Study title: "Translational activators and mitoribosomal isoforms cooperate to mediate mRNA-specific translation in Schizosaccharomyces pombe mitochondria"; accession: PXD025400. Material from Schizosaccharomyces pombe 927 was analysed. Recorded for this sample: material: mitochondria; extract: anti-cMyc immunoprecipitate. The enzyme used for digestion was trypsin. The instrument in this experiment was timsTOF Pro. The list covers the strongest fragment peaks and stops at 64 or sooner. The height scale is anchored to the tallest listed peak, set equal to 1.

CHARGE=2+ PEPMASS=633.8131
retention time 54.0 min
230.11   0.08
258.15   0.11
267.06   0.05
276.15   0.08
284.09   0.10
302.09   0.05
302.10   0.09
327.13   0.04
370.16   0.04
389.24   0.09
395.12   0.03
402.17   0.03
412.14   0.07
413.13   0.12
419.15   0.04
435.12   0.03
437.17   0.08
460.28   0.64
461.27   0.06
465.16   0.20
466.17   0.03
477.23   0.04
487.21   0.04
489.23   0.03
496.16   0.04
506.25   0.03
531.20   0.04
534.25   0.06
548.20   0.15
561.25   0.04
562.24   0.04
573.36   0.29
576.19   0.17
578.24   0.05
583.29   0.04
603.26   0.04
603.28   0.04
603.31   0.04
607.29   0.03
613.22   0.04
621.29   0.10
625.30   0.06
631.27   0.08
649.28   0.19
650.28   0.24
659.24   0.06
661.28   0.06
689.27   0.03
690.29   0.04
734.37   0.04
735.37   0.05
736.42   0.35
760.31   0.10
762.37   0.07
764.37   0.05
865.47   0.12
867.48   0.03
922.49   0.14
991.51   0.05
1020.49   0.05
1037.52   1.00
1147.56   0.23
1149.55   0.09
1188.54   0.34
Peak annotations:
y2 +EK	276.15
y3 +L	389.24
y4 +A	460.28
y5 +I	573.36
y6 +Y	736.42
y7 +E	865.47
y8 +G	922.49
y9 +N[Deamidated]	1037.52
y10^2 +Q	583.29
b2 +TQ	230.11
b5 +N[Deamidated]GE	531.20
y2-H2O	258.15
y9-NH3	1020.49
y10-H2O	1147.56
b3-H2O	327.13
parent-NH3^2	625.30
int(N[Deamidated]GEY)	465.16
int(EYIA)	477.23
Candidate: TQN[Deamidated]GEYIALEK
Posterior probability: 0.99
Competing matches: none found
Modified residues: deamidation on N3
Molecular formula: C55H87N13O21
Calculated monoisotopic mass: 1265.6139 Da
Error: -1.8 ppm
Explained intensity: 52%
Cleavages seen: 9 of 10
Protein's organism: Schizosaccharomyces pombe
Stretches of unproven order: E10-K11